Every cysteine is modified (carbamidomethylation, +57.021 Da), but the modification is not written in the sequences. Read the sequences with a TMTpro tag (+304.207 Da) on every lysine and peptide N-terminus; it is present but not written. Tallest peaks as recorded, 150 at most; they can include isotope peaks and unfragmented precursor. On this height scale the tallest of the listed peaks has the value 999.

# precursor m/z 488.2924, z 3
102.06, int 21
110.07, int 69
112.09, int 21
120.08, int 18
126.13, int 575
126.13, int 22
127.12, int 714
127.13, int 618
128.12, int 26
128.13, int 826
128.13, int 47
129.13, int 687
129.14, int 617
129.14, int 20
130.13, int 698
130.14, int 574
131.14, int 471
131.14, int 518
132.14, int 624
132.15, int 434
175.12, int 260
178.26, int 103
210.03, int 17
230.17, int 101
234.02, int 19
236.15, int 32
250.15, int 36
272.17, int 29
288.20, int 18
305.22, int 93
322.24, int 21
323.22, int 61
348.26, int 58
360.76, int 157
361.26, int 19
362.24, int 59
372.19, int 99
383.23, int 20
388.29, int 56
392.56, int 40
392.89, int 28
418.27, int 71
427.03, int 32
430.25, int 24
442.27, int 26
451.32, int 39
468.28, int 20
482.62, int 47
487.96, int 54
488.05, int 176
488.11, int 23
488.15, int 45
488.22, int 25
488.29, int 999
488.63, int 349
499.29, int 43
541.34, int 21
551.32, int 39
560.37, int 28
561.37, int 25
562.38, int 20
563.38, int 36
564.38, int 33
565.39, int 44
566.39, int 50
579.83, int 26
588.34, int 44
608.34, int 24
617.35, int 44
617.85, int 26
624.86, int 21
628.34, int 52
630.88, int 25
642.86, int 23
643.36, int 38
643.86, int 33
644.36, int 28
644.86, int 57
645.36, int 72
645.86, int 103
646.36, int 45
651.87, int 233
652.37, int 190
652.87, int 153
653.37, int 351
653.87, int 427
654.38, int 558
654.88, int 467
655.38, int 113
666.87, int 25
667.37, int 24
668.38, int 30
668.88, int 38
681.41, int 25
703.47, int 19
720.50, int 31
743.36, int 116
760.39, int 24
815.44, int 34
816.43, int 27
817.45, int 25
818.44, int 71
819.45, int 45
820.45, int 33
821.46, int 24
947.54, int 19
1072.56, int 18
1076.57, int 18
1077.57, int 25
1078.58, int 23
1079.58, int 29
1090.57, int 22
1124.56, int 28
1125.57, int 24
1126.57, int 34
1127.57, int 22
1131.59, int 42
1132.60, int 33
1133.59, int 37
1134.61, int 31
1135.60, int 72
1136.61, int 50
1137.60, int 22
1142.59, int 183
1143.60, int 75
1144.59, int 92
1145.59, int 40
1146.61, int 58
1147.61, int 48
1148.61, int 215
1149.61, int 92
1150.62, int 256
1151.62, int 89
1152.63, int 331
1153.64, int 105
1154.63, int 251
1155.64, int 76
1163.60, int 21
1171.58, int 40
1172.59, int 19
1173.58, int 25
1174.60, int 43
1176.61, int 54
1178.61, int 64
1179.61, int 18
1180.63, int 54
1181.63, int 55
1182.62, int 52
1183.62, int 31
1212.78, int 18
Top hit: GHEDKIR
Certainty: 0.99
PTMs: only the fixed ones; Molecular formula: C51[13C]14H109N15[15N]4O18; Monoisotopic mass: 1461.8549 Da; Share of listed intensity explained: 57%; Source protein: EH domain-containing protein 2 (Ehd2, Q8BH64); Residues: 209-215; Species: Mus musculus; Order taken from the database: none
Fragment matches: 102.06 immonium E, 110.07 immonium H, 112.09 immonium R-NH3, 126.13 reporter ion, 126.13 reporter ion, 127.12 reporter ion, 127.13 reporter ion, 128.12 reporter ion, 128.13 reporter ion, 128.13 reporter ion, 129.13 reporter ion, 129.14 reporter ion, 129.14 reporter ion, 130.13 reporter ion, 130.14 reporter ion, 131.14 reporter ion, 131.14 reporter ion, 132.14 reporter ion, 132.15 reporter ion, 175.12 y1, 250.15 b2++, 288.20 y2, 305.22 tag ion, 360.76 y3++, 361.26 y3++ M+1, 362.24 b1, 372.19 b4++, 418.27 y4++, 482.62 precursor-NH3+++, 488.29 precursor+++, 488.63 precursor+++ M+1, 499.29 b2, 551.32 y6++, 588.34 b5++, 628.34 b3, 703.47 y3-NH3, 720.50 y3, 743.36 b4

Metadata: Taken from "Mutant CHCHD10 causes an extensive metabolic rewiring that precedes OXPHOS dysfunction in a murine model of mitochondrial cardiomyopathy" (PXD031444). Source organism: Mus musculus. Conditions of this sample: material: heart. Protease used: trypsin. Peptides were fragmented with HCD and the spectra were recorded on Orbitrap Fusion Lumos.